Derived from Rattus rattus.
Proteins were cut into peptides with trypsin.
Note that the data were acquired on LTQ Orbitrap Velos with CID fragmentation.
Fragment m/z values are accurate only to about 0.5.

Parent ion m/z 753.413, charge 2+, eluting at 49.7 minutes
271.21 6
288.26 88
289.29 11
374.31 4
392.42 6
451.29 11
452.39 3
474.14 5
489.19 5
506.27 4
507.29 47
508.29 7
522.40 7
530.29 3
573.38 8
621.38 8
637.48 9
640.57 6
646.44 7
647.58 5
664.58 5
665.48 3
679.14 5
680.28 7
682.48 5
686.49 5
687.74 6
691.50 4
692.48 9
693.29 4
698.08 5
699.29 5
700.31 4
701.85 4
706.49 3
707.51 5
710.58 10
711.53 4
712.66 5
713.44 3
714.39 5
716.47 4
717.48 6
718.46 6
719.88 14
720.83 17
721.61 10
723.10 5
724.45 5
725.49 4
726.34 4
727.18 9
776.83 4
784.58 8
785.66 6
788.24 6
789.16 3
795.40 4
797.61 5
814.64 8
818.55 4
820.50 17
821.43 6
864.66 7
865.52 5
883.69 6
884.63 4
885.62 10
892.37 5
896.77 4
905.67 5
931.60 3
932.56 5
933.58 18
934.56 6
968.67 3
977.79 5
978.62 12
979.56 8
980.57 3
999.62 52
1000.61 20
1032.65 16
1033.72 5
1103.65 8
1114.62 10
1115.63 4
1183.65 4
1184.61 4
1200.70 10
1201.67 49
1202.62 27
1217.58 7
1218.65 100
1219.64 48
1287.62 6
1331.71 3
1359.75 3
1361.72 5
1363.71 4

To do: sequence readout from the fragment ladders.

Neutral mass 1504.811 Da (precursor m/z 753.413, 2+).

Start at 19.018 (water plus a proton) and follow the y series from the C-terminus:
y2 288.26: +269.24 = a gap that could be L/I + R
y(n) 573.38: +285.12 = a gap that could be E + R, or V + W
y(n) 686.49: +113.11 = L/I
y(n) 814.64: +128.15 = Q
y(n) 885.62: +70.98 = A
y(n) 999.62: +114.00 = N
y(n) 1114.62: +115.00 = D
Difference between MH+ and the last y ion: 391.20 = S with the terminal +304.21

b ions: N-terminus first, starting mass one proton (1.007):
b1 392.42: +391.41 = S with the terminal +304.21
b2 507.29: +114.87 = D
b3 621.38: +114.09 = N
b4 692.48: +71.10 = A
b5 820.50: +128.02 = Q
b6 933.58: +113.08 = L/I
b7 1032.65: +99.07 = V
b8 1103.65: +71.00 = A
b9 1218.65: +115.00 = D
b10 1331.71: +113.06 = L/I
From the final b ion to the whole peptide (MH+ minus water): 156.10 = R

This spectrum was matched to [+304.2054]-SDNAQIVADIR, which has a computed mass of 1504.815 Da. Telling L from I takes more than these masses.

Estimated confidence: firm, 99%
Peaks accounted for:
mz,ion
1218.65,b_9
288.26,y_2
999.62,y_9
1201.67,b_9-NH3
1219.64,b_9 isotope
507.29,b_2
1202.62,b_9-NH3 isotope
1000.61,y_9 isotope
933.58,b_6
820.50,b_5
1032.65,b_7
1114.62,y_10
1200.70,b_9-H2O
885.62,y_8
692.48,b_4
621.38,b_3
573.38,y_5
814.64,y_7
1103.65,b_8
508.29,b_2 isotope
934.56,b_6 isotope
821.43,b_5 isotope
271.21,y_2-NH3
392.42,b_1
686.49,y_6
1033.72,b_7 isotope
797.61,y_7-NH3
1115.63,y_10 isotope
693.29,b_4 isotope
1331.71,b_10